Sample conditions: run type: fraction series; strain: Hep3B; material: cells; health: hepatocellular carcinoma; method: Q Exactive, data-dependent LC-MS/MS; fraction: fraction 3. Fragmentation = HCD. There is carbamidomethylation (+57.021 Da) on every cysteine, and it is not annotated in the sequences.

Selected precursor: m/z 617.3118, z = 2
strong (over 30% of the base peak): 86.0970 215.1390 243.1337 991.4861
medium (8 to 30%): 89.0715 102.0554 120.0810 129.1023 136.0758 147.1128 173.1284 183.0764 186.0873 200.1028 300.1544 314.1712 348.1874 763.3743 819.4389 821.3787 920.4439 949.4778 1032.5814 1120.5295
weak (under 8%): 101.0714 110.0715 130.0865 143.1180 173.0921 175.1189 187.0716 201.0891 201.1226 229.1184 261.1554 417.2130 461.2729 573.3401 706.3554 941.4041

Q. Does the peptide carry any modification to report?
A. No, none to report.

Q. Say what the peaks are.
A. imm. L/I = 86.0970, a2 = 215.1390, b2 = 243.1337, y9 = 991.4861, y1-H2O = 129.1023, y7 = 821.3787, b3 = 314.1712, y1 = 147.1128, y8 = 920.4439, y3 = 348.1874, y10 = 1120.5295, imm. E = 102.0554, int. EAV = 300.1544, int. LS-CO = 173.1284, int. LS = 201.1226, y6 = 706.3554, y4 = 461.2729, y1-NH3 = 130.0865, y2 = 261.1554

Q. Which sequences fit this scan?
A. IEAVDNMLSNK
Conf.: 0.99
Next best: none